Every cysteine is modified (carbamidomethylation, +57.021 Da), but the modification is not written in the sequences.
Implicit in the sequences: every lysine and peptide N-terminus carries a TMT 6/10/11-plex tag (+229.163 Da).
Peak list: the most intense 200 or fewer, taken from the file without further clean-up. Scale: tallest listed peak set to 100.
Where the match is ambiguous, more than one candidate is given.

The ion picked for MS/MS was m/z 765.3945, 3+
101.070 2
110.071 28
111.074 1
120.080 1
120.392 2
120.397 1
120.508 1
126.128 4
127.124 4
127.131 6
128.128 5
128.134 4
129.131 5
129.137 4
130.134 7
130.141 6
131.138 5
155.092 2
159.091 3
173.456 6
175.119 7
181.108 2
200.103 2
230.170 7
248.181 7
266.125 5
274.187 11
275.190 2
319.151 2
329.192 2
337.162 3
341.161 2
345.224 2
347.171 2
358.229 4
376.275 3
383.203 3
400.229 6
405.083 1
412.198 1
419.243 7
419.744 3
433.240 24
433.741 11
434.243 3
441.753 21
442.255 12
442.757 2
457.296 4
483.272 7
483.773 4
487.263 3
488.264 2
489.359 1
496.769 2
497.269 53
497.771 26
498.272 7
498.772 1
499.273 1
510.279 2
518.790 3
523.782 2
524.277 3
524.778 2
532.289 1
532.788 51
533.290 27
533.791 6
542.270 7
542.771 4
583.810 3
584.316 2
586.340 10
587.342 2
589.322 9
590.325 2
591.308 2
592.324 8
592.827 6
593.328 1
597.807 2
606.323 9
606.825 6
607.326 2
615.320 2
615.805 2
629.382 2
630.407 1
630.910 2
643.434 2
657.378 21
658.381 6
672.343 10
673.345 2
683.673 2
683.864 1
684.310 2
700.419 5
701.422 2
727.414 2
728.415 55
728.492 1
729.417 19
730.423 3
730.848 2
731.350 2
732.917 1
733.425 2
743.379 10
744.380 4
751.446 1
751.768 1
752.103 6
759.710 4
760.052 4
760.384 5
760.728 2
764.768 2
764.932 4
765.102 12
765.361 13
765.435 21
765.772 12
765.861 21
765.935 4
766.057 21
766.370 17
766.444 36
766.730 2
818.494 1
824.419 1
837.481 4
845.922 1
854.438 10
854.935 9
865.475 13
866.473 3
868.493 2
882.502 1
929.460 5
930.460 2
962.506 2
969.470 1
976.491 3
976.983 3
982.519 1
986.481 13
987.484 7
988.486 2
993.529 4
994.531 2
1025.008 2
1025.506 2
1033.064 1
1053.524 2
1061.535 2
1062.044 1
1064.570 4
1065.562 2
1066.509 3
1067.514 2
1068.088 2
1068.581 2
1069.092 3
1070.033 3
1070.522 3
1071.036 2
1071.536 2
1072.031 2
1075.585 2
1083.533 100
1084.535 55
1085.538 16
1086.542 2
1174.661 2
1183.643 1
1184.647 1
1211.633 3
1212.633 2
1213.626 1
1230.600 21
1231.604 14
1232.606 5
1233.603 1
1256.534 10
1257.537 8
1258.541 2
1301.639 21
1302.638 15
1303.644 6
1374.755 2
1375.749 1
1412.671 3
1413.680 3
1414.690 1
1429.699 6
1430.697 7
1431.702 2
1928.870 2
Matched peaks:
101.07 imm Q
110.07 imm H
111.07 imm H 13C
120.08 imm F
126.13 tag reporter
127.12 tag reporter
127.13 tag reporter
128.13 tag reporter
128.13 tag reporter
129.13 tag reporter
129.14 tag reporter
130.13 tag reporter
130.14 tag reporter
131.14 tag reporter
159.09 imm W
175.12 y1
200.10 int QA
230.17 cleaved tag
266.13 int HQ
337.16 int AHQ
341.16 int PGW
347.17 int QAF
358.23 b2
383.20 y4-NH3
400.23 y4
412.20 int PGWA
433.24 b7++
433.74 b7++ 13C
434.24 b7++ 13C2
457.30 b3
487.26 y5
497.27 b8++
497.77 b8++ 13C
498.27 b8++ 13C2
498.77 b8++ 13C3
523.78 b9-H2O++
524.28 b9-NH3++
524.78 b9-NH3++ 13C
532.79 b9++
533.29 b9++ 13C
533.79 b9++ 13C2
542.27 y11++
542.77 y11++ 13C
586.34 b4
587.34 b4 13C
597.81 b10-NH3++
606.32 b10++
606.83 b10++ 13C
607.33 b10++ 13C2
615.32 y6
615.81 y12++
629.38 a5
657.38 b5
658.38 b5 13C
672.34 y7
673.35 y7 13C
700.42 a6
701.42 a6 13C
728.42 b6
729.42 b6 13C
730.42 b6 13C2
743.38 y8
744.38 y8 13C
759.71 precursor-NH3+++
837.48 a7
865.48 b7
866.47 b7 13C
929.46 y9
930.46 y9 13C
986.48 y10
987.48 y10 13C
988.49 y10 13C2
993.53 b8
994.53 b8 13C
1025.01 b19++
1025.51 b19++ 13C
1064.57 b9
1066.51 y11-NH3
1067.51 y11-NH3 13C
1083.53 y11
1084.54 y11 13C
1085.54 y11 13C2
1086.54 y11 13C3
1183.64 a10
1184.65 a10 13C
1211.63 b10
1212.63 b10 13C
1213.63 b10 13C2
1230.60 y12
1231.60 y12 13C
1232.61 y12 13C2
1233.60 y12 13C3
1301.64 y13
1302.64 y13 13C
1303.64 y13 13C2
1412.67 y14-NH3
1413.68 y14-NH3 13C
1414.69 y14-NH3 13C2
1429.70 y14
1430.70 y14 13C
1431.70 y14 13C2
Suggested sequence: GAVEAAHQAFPGWAGQSPGAR (99%)
Mods: only the fixed ones
Formula: C99[13C]4H153N30[15N]O29
Monoisotopic mass: 2293.1555 Da
Explained intensity: 67%
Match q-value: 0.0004
Source protein: Aldehyde dehydrogenase family 16 member A1 (ALDH16A1, Q8IZ83)
Order not fixed by the main ion series: G1-A2, P18-G19

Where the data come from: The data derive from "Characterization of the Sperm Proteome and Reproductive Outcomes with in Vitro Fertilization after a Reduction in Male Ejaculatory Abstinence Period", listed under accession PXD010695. Organism: Homo sapiens. Sample details: material: sperm from semen; clinical group: normal. Proteolysis: trypsin. Mass spectrometer Orbitrap Fusion, fragmentation HCD.